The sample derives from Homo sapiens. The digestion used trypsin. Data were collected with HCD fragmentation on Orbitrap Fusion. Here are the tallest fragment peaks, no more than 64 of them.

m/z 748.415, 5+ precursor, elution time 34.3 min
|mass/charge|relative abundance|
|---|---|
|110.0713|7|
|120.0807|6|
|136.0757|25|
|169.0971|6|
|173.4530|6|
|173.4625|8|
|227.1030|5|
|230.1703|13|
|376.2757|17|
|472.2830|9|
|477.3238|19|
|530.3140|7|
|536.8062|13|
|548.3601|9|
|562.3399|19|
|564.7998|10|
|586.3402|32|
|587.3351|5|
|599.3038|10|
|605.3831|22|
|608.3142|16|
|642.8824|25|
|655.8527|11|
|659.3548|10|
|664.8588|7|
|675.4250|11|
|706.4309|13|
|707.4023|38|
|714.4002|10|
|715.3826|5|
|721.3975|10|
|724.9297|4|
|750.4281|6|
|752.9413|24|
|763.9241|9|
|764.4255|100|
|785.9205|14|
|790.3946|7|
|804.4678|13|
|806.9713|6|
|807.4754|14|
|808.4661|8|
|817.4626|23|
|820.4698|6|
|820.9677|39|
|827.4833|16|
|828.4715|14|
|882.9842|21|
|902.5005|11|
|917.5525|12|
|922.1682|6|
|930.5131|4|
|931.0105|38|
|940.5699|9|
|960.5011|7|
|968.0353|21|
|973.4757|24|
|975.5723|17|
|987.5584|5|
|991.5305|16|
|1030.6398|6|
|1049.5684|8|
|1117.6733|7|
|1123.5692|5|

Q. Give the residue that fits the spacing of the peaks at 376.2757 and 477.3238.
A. It works out to 101.0481, which fits threonine (T) (residue mass 101.0477).

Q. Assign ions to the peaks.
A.
y1	376.28
y2	477.32
y3	548.36
y4	605.38
y5	706.43
y6	807.48
y8	975.57
y11++	752.94
y12++	817.46
y13++	882.98
y15++	968.04
y16++	1049.57
b5++	472.28
b6++	536.81
b7++	586.34
b8++	642.88
b9++	707.40
b10++	764.43
b11++	820.97
b12++	902.50
b13++	931.01
b14++	987.56
y14-H2O++	930.51
int(PA)	169.10
int(GK(+229.16)D)	530.31
int(EGK(+229.16)D)	659.35
Y immonium	136.08
cleaved tag	230.17

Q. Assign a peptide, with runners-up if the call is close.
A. (+229.16)-GK(+229.16)SPDEVLENIYGLMEGK(+229.16)DPATTGATK(+229.16)
Estimated confidence: 99%

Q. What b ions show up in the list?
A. b5, b6, b7, b8, b9, b10, b11, b12, b13 and b14.

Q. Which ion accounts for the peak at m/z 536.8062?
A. The ion b6++ gives the peak at m/z 536.8062; it corresponds to the first 6 residues (GKSPDE), charge 2+.

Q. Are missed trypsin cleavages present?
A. Count: 2. Location: after K2 and K18.

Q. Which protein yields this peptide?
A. Tubulin polymerization-promoting protein family member 2 (TPPP2, P59282), residues 84 to 110.